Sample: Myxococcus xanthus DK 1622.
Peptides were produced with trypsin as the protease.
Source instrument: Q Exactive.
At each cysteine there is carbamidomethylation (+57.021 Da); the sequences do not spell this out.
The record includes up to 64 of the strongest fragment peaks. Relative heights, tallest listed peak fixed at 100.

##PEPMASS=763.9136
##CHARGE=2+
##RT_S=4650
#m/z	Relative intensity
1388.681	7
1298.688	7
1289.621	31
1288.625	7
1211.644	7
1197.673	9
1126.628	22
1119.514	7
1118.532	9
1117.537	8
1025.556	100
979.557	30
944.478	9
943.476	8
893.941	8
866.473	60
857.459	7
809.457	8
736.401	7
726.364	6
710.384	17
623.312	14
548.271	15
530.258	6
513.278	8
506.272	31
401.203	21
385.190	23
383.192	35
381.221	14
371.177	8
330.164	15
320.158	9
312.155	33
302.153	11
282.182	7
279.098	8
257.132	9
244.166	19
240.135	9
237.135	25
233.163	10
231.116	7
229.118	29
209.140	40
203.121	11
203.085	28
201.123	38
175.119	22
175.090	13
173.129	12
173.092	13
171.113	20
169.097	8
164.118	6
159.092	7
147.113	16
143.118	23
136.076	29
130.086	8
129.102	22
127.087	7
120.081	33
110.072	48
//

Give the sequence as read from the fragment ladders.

The precursor sits at m/z 763.9136 with charge 2+, so the neutral mass is 1525.813 Da.

Take water plus a proton (19.018) as the start and read the y series from the C-terminus:
y1 147.113: +128.095 = K
y2 244.166: +97.053 = P
y3 381.221: +137.055 = H
y(n) 710.384: +329.163 = an open gap
y(n) 809.457: +99.073 = V
y(n) 866.473: +57.016 = G
y(n) 979.557: +113.084 = L/I
y(n) 1126.628: +147.071 = F
y(n) 1197.673: +71.045 = A
What remains between the final y ion and the whole peptide (MH+)? 329.15 = an open gap

b series read N-terminus first; origin at a proton (1.007):
b2 229.118: +228.111 = a gap consistent with D + L/I, or E + V, or M + P
b3 330.164: +101.046 = T
b4 401.203: +71.039 = A
b5 548.271: +147.068 = F

Result: (228.111 Da)TAFLGV(329.163 Da)HPK, incomplete where a mass is shown. L = Leu or Ile.

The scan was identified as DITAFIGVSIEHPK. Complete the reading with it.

228.111: DI, 228.111 by calculation
329.163: SIE, 329.159 by calculation
Peptide mass: 1525.814 Da (calculated).

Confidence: almost certain, 99%
Fragment assignments: 147.113 y1+ | 244.166 y2+ | 381.221 y3+ | 710.384 y6+ | 809.457 y7+ | 866.473 y8+ | 979.557 y9+ | 1126.628 y10+ | 1197.673 y11+ | 229.118 b2+ | 330.164 b3+ | 401.203 b4+ | 548.271 b5+ | 129.102 y1-H2O+ | 130.086 y1-NH3+ | 312.155 b3-H2O+ | 383.192 b4-H2O+ | 530.258 b5-H2O+ | 201.123 a2+ | 143.118 internal IG-CO | 171.113 internal IG | 173.092 internal TA | 320.158 internal TAF | 110.072 imm H | 120.081 imm F